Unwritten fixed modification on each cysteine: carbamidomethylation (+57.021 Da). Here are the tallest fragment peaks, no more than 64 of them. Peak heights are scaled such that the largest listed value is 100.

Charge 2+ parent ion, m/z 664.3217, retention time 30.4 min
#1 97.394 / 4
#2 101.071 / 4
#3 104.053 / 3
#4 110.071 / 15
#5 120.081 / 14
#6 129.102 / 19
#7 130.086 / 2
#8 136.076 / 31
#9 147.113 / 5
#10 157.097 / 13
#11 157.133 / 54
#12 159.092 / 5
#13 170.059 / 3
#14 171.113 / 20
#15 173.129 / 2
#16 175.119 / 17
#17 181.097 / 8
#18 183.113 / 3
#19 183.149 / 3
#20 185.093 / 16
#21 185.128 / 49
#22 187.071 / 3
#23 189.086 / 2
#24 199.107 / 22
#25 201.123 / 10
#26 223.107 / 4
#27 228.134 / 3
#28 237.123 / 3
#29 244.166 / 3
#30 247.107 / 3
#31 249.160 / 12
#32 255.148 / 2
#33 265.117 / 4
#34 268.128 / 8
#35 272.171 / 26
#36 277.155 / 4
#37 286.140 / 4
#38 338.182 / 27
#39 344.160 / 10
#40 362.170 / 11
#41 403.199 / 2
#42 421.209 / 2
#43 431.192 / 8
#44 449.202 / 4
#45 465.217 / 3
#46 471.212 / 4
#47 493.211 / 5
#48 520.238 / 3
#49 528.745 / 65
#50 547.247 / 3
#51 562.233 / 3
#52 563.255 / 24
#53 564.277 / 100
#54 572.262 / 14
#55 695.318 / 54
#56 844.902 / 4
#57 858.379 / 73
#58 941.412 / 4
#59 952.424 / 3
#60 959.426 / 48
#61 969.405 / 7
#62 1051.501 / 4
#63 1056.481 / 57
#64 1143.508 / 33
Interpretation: ALSPTYMPEYR (99%)
Formula: C60H90N14O18S | Calculated monoisotopic mass: 1326.6278 Da | Mass error: +0.8 ppm | Bonds covered: 8 of 10
What each peak is:
564.277	y4
858.379	y6
528.745	y8(2+)
1056.481	y8
157.133	a2
695.318	y5
185.128	b2
959.426	y7
1143.508	y9
136.076	Imm-Y
338.182	y2
563.255	y9-H2O(2+)
199.107	internal PT
171.113	internal PT-CO
175.119	y1
185.093	internal SP
572.262	y9(2+)
157.097	internal SP-CO
362.170	internal PTY
201.123	internal LS
344.160	internal PTY-H2O
181.097	internal PT-H2O
268.128	internal SPT-H2O
493.211	internal PTYM
471.212	y7-H2O(2+)
941.412	y7-H2O
286.140	internal SPT
449.202	internal SPTY
265.117	internal TY
247.107	internal TY-H2O
547.247	y4-NH3
237.123	internal TY-CO
183.113	internal LS-H2O
104.053	Imm-M
244.166	a3
173.129	internal LS-CO

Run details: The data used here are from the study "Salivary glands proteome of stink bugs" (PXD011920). Sample conditions: material: salivary glands (mature females); extract: soluble protein, trypsin digest. enzyme=trypsin. Note that the instrument was Q Exactive Plus.